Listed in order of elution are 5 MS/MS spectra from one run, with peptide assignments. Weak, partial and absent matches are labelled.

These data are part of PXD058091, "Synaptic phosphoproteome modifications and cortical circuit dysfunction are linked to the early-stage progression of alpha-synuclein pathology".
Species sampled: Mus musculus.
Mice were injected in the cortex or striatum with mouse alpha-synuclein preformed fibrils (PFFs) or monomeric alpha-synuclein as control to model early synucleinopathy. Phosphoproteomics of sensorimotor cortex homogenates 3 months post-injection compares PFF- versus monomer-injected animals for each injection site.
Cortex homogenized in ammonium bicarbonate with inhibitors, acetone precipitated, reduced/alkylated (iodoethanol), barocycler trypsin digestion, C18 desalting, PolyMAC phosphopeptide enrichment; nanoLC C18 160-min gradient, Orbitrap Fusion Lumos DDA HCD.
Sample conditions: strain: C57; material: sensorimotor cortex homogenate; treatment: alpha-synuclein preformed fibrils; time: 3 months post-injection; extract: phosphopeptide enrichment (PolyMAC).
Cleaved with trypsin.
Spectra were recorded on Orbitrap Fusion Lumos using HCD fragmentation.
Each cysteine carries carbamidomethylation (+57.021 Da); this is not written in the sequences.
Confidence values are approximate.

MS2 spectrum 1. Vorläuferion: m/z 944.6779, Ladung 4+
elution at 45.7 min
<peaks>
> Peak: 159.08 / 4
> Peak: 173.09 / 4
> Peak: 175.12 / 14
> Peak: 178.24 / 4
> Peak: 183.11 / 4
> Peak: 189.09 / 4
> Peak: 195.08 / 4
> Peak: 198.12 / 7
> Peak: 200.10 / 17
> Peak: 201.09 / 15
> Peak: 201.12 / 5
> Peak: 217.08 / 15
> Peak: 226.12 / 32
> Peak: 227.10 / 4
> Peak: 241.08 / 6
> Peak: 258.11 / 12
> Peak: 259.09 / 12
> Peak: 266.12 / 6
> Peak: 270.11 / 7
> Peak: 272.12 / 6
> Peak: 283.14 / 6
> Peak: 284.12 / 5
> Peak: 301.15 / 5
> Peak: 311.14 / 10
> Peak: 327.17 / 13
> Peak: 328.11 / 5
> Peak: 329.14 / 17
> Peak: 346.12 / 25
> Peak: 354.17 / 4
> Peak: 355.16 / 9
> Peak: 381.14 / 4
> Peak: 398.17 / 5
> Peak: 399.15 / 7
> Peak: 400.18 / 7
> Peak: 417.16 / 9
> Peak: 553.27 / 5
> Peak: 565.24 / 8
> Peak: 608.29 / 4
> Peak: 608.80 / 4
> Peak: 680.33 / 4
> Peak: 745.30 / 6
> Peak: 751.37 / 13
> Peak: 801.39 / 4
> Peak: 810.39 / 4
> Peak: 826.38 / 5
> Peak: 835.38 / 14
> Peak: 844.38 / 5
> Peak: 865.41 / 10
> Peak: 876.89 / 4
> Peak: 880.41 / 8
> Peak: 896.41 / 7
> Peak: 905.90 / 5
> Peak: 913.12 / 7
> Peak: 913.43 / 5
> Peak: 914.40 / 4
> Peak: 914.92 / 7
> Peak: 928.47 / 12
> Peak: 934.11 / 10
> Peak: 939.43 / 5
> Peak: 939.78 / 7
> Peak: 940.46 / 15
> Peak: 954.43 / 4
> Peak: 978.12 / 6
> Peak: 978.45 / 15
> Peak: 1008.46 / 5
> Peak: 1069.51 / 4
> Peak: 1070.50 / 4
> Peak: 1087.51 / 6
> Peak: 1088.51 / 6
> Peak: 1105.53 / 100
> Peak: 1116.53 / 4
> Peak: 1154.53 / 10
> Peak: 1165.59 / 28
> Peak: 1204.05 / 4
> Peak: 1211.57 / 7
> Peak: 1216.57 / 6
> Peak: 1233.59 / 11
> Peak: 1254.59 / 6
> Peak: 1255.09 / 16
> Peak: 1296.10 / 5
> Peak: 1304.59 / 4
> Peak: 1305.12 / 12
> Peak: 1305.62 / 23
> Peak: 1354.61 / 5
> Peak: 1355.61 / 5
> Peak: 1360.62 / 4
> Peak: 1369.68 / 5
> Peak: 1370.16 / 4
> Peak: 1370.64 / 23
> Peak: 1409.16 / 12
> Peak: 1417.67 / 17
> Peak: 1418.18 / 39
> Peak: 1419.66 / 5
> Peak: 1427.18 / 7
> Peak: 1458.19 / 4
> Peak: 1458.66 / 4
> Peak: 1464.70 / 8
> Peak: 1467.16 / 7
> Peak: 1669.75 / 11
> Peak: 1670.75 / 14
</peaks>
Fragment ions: 175.12 y1, 226.12 y3^2+, 680.33 y5, 751.37 y6, 880.41 y7, 1008.46 y8, 1105.53 y9, 553.27 y9^2+, 1233.59 y10, 1669.75 y14, 835.38 y14^2+, 978.12 y26^3+, 200.10 b3, 329.14 b4, 400.18 b5, 745.30 b8, 844.38 b9, 1370.64 b14, 1087.51 y9-H2O, 1088.51 y9-NH3, 608.29 y10-H2O^2+, 826.38 y14-H2O^2+, 876.89 y15-H3PO4^2+, 1254.59 y23-H3PO4^2+, 1305.12 y24-H3PO4^2+, 1417.67 y26-H3PO4^2+, 311.14 b4-H2O, 1154.53 b24-H3PO4^2+, 301.15 a4, 159.08 internal-AS, 173.09 internal-AT, 183.11 internal-SL-H2O, 189.09 internal-TS, 201.09 internal-AE, 201.12 internal-SL, 217.08 internal-SE, 241.08 internal-EE-H2O, 258.11 internal-QE, 259.09 internal-EE, 272.12 internal-AEA, 327.17 internal-PQT, 328.11 internal-SEE-H2O, 346.12 internal-SEE, 355.16 internal-PQE, 417.16 internal-EASE, 565.24 internal-PSDHQ, 608.80 y10-H2O^2+ M+1, 978.45 y26^3+ M+1, 1255.09 y23-H3PO4^2+ M+1, 1305.62 y24-H3PO4^2+ M+1, 1418.18 y26-H3PO4^2+ M+1, 1670.75 y14 M+1
Best hit: AGAEASEEVPQTSLSSARPGT(+79.97)PSDHQPQEATQFER - 55%; alternatively AGAEASEEVPQTSLS(+79.97)SARPGTPSDHQPQEATQFER - 20%; alternatively AGAEASEEVPQTSLSS(+79.97)ARPGTPSDHQPQEATQFER - 15%; alternatively AGAEASEEVPQTS(+79.97)LSSARPGTPSDHQPQEATQFER - 5%

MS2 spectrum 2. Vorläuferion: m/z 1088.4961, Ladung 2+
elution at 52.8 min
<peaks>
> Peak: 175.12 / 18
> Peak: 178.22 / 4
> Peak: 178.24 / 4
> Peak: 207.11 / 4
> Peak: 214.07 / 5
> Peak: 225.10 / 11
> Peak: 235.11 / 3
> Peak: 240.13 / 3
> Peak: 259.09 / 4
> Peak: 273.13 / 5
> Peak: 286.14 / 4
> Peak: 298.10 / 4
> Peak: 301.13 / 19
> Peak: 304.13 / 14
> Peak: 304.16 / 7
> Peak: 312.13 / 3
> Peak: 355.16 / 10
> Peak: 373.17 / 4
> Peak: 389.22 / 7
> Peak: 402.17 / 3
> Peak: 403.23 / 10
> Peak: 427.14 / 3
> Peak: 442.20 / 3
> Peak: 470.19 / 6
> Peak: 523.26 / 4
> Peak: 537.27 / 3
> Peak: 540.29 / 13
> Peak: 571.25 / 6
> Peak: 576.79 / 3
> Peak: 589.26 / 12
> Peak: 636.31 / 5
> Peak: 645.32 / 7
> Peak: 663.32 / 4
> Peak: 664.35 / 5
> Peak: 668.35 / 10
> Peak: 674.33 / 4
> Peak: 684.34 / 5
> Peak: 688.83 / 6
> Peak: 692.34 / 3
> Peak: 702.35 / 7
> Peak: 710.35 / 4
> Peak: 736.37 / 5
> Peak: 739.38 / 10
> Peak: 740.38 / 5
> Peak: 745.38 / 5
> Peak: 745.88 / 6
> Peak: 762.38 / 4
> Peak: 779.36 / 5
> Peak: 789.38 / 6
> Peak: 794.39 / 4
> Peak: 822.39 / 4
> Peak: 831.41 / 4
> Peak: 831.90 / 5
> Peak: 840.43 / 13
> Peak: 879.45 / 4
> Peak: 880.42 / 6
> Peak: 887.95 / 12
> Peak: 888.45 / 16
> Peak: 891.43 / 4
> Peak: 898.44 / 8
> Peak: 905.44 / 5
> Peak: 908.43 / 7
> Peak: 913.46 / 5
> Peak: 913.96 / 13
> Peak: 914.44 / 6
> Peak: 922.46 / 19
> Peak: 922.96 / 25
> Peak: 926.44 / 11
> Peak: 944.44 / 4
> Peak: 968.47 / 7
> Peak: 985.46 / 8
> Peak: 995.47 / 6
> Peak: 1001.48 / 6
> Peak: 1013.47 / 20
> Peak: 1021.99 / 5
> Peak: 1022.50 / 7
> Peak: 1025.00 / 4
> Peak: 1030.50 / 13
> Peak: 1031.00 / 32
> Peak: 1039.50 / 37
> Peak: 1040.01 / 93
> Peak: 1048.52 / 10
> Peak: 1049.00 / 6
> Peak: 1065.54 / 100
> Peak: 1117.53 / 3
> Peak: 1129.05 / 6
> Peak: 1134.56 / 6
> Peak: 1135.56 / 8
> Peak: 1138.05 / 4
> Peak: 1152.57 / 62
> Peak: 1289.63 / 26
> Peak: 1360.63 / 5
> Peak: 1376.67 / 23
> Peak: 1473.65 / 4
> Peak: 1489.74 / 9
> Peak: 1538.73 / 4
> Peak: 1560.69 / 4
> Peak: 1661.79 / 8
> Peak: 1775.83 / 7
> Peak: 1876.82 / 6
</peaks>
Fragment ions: 175.12 y1, 304.16 y2, 403.23 y3, 540.29 y4, 668.35 y5, 739.38 y6, 840.43 y7, 968.47 y8, 1065.54 y9, 1152.57 y10, 576.79 y10^2+, 1289.63 y11, 645.32 y11^2+, 1376.67 y12, 688.83 y12^2+, 1489.74 y13, 745.38 y13^2+, 1661.79 y15, 831.41 y15^2+, 887.95 y16^2+, 235.11 b2, 523.26 y4-NH3, 1048.52 y9-NH3, 1134.56 y10-H2O, 1135.56 y10-NH3, 636.31 y11-H2O^2+, 736.37 y13-H2O^2+, 794.39 y14-NH3^2+, 822.39 y15-H2O^2+, 879.45 y16-NH3^2+, 922.46 y17-H3PO4^2+, 304.13 b3-H3PO4, 589.26 b6-H3PO4, 702.35 b7-H3PO4, 789.38 b8-H3PO4, 926.44 b9-H3PO4, 1013.47 b10-H3PO4, 1538.73 b15-H3PO4, 207.11 a2, 1039.50 precursor-H3PO4^2+, 225.10 internal-SH, 286.14 internal-LGD, 312.13 internal-SHS, 373.17 internal-GDLS, 663.32 internal-PQTAQH, 745.88 y13^2+ M+1, 888.45 y16^2+ M+1, 922.96 y17-H3PO4^2+ M+1
Best hit: SFS(+79.97)LGDLSHSPQTAQHVER - 99%

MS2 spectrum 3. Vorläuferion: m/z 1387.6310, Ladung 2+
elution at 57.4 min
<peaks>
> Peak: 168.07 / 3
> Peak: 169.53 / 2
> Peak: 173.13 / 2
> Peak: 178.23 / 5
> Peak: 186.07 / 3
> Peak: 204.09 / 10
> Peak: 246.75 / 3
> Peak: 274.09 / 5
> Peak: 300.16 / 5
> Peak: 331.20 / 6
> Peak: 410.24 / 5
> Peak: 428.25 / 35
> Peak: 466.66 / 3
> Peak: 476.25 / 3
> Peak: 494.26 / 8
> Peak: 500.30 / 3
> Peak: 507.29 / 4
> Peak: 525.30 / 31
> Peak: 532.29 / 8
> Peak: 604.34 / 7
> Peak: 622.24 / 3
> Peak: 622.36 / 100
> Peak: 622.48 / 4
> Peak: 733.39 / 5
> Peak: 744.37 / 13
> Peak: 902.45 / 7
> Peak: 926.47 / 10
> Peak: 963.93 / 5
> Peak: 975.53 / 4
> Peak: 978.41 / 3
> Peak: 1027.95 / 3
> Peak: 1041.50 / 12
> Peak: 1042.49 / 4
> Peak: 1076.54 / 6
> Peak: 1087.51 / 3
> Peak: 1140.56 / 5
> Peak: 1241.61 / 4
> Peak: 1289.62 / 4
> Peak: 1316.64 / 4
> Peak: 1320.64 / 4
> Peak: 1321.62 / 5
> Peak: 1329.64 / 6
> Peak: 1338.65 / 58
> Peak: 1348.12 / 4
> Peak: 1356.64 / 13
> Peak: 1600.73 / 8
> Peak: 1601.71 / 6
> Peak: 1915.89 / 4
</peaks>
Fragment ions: 331.20 y3, 428.25 y4, 525.30 y5, 622.36 y6, 975.53 y10, 1320.64 y13, 500.30 b4, 744.37 b6, 410.24 y4-H2O, 507.29 y5-H2O, 604.34 y6-H2O, 733.39 y7-NH3, 926.47 b8-H3PO4, 1041.50 b9-H3PO4, 1140.56 b10-H3PO4, 1241.61 b11-H3PO4, 1356.64 b12-H3PO4, 963.93 b18-H3PO4^2+, 1338.65 precursor-H3PO4^2+, 476.25 internal-PPPPS
Best hit: FPVREDLS(+79.97)DVTDEDTGPAQPPPPSK - 95%

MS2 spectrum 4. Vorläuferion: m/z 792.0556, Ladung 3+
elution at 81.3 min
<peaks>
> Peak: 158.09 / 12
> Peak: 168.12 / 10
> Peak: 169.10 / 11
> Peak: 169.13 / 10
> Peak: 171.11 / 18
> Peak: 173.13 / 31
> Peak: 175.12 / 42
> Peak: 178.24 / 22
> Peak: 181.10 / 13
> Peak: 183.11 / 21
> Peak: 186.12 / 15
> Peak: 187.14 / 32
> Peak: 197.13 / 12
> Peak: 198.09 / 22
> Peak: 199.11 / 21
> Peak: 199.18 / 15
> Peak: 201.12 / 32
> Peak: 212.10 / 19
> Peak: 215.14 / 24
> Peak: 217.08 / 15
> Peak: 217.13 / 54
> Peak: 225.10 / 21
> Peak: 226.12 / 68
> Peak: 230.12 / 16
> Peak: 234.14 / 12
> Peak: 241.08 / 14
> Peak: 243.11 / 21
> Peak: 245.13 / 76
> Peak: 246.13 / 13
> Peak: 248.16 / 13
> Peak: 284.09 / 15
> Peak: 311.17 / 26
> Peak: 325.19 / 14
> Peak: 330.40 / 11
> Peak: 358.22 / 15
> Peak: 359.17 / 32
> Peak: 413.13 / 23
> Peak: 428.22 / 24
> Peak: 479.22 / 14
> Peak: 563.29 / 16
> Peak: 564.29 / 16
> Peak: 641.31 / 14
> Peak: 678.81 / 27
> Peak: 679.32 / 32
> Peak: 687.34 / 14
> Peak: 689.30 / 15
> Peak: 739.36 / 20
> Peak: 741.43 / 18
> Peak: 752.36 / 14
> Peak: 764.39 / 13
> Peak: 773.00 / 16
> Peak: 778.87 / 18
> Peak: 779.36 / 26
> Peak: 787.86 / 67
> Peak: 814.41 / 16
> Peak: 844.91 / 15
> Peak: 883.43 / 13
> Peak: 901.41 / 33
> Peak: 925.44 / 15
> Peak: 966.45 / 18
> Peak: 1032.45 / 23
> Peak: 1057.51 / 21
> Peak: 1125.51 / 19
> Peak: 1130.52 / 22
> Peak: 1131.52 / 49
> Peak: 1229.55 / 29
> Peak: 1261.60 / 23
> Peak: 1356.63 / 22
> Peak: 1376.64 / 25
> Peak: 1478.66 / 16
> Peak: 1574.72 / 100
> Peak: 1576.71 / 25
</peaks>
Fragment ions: 234.14 y2, 428.22 y4, 814.41 y7, 1057.51 y9, 1229.55 y11, 1376.64 y12, 739.36 y13^2+, 1574.72 y14, 787.86 y14^2+, 201.12 b2, 687.34 b6, 925.44 y8-NH3, 778.87 y14-H2O^2+, 779.36 y14-NH3^2+, 183.11 b2-H2O, 311.17 b3-H2O, 173.13 a2, 359.17 internal-NPF
Best hit: VTQNPFIPTFGDDQCLLHGSK - 99%

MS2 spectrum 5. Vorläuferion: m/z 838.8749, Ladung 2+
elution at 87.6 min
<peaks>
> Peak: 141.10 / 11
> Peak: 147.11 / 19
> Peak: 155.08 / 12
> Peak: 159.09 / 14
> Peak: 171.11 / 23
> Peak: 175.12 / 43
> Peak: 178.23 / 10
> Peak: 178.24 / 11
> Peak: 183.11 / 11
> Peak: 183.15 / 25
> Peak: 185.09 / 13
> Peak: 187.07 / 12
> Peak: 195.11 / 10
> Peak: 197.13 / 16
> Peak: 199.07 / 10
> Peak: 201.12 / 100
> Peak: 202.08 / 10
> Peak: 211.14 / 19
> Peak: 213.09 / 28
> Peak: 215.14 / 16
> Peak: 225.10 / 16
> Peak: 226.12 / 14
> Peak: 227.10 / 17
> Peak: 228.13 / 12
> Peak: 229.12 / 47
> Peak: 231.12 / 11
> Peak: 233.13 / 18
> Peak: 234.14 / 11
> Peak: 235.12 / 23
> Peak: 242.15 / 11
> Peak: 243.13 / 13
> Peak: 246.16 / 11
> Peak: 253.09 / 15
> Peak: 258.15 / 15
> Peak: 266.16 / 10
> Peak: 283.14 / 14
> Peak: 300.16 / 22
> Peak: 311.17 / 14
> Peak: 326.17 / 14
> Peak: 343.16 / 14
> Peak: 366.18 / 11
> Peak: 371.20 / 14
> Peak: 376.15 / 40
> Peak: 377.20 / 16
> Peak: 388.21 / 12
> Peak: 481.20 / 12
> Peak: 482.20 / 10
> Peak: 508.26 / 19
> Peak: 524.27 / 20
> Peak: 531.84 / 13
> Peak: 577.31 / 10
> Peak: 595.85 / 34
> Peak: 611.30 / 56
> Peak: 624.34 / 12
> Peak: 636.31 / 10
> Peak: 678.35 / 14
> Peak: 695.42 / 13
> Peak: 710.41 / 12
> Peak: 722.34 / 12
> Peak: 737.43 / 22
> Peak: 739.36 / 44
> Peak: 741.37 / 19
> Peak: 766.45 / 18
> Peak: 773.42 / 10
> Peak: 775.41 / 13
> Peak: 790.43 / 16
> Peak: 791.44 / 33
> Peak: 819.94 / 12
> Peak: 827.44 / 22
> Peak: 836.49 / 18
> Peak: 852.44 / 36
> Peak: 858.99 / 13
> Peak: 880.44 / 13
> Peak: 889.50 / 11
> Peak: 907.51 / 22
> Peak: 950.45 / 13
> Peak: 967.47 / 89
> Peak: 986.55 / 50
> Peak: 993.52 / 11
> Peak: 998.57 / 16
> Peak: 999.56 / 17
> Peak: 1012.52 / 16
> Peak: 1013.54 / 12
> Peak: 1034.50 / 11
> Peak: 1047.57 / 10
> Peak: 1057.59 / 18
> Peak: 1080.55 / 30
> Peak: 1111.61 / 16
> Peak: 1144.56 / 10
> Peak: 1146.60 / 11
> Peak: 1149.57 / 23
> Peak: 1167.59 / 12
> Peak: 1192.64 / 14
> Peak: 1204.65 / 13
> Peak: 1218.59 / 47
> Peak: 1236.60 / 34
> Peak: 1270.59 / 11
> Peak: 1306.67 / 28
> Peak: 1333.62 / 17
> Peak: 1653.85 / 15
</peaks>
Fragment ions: 175.12 y1, 246.16 y2, 377.20 y3, 524.27 y4, 611.30 y5, 739.36 y6, 852.44 y7, 967.47 y8, 1080.55 y9, 1167.59 y10, 229.12 b2, 343.16 b3, 722.34 y6-NH3, 950.45 y8-NH3, 1149.57 y10-H2O, 1236.60 y11-H3PO4, 1333.62 b12-H3PO4, 201.12 a2
Best hit: DLNS(+79.97)SIDLQSFMAR - 75%; alternatively DLNSS(+79.97)IDLQSFMAR - 25%